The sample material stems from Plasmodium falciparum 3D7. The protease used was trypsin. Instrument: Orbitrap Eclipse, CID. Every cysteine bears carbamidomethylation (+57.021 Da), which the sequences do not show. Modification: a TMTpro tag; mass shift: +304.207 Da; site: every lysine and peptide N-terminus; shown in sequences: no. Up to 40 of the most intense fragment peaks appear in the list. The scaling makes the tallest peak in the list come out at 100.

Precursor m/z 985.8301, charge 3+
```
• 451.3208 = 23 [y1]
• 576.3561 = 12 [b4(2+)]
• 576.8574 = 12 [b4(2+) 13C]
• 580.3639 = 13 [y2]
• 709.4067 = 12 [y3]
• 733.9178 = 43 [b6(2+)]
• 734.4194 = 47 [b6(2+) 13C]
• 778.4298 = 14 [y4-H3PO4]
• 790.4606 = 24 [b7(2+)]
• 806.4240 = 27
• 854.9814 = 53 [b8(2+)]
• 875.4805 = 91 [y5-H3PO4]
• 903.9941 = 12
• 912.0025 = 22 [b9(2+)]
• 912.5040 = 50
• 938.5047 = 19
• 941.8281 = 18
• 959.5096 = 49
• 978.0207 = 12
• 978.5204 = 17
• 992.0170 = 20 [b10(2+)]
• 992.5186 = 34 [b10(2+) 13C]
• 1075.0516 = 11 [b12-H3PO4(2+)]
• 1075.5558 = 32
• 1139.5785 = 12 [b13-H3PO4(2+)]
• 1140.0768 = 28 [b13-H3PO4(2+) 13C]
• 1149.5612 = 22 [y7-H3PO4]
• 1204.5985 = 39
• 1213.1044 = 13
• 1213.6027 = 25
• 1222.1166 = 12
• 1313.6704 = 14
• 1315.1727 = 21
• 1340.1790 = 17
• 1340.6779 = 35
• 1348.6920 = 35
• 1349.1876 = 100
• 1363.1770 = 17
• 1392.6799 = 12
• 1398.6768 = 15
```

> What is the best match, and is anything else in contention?
KREEWEIENCPS[Phospho]EEK - 0.99

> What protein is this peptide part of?
Vacuolar iron transporter (VIT, Q8I5I0), residues 111 to 125.

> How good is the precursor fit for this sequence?
Error +0.6 ppm vs. calculated m/z 985.8295.

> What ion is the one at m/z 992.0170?
It is b10(2+) at m/z 992.0170: the first 10 residues (KREEWEIENC), charge 2+.

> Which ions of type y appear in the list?
y1, y2 and y3.